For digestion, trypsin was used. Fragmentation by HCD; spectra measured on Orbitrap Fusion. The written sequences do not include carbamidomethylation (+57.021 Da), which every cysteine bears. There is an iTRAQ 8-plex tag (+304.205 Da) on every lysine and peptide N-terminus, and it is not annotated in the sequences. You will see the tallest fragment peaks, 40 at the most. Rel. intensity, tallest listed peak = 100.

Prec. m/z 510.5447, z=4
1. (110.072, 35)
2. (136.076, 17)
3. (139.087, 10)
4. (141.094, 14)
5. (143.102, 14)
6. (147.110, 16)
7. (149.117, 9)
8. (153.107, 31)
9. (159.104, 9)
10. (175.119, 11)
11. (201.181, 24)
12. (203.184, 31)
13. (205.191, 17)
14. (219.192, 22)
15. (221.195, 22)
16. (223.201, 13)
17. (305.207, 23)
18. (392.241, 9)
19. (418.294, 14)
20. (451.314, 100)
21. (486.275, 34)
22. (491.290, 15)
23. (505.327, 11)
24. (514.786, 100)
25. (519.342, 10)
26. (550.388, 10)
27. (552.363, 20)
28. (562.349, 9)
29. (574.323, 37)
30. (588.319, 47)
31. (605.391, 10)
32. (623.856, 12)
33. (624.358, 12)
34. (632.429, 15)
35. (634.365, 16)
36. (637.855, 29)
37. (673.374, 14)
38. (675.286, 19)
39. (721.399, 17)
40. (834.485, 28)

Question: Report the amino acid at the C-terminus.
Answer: Lysine, written K.

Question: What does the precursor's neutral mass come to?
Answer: Taking the proton mass 1.00728 off the m/z and then multiplying by 4 gives 2038.150 Da.

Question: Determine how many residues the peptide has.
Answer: The peptide is 14 residues long.

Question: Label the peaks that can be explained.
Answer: 451.314 [y1 +K], 552.363 [y2 +T], 392.241 [b1 +S], 505.327 [b2 +L], 634.365 [b3 +E], 721.399 [b4 +S], 834.485 [b5 +L], 486.275 [b6 2+ +H], 514.786 [b7 2+ +G], 588.319 [b8 2+ +F], 637.855 [b9 2+ +V], 673.374 [b10 2+ +A], 605.391 [y3-H2O], 110.072 [imm H]

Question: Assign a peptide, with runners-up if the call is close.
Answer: SLESLHGFVAAATK - almost certain, 99%

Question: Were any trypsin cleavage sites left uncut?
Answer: No missed cleavages.